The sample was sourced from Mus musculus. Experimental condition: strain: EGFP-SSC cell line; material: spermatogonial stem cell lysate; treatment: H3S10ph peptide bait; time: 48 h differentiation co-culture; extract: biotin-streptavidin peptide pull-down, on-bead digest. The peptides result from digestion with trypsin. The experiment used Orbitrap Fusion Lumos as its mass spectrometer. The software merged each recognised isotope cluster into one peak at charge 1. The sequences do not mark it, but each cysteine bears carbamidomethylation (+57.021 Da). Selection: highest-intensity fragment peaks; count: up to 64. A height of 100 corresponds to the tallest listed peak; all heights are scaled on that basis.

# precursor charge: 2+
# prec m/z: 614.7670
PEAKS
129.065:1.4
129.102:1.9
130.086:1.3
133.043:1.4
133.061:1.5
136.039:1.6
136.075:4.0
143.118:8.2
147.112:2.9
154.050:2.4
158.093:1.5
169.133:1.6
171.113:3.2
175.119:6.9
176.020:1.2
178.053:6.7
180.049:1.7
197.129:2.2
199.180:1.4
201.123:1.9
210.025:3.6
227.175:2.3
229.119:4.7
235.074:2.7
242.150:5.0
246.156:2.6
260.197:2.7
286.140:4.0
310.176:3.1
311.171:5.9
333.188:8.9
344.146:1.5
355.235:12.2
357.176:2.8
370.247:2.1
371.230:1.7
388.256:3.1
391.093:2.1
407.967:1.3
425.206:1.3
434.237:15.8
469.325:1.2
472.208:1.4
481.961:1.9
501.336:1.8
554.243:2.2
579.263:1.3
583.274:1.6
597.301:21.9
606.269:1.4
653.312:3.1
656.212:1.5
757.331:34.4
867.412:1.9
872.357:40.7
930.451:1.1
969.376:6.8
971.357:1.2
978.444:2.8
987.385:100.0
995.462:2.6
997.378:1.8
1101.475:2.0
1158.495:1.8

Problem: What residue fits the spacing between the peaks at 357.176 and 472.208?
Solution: The separation is 115.032, consistent with aspartate (D) at residue mass 115.027.

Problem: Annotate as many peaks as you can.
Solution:
129.065 b2
133.043 imm(C(cam))
136.075 imm(Y)
143.118 int GI-CO
158.093 y1-NH3
171.113 int GI
175.119 y1
201.123 int ID-CO
229.119 int ID
242.150 b3
246.156 y2
286.140 int GID
333.188 y3
344.146 int IDD
357.176 b4
391.093 int DDC
434.237 y4
472.208 b5
597.301 y5
757.331 y6
872.357 y7
969.376 y8-H2O
987.385 y8

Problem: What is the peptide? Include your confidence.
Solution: AGIDDCYTSAR (near certain)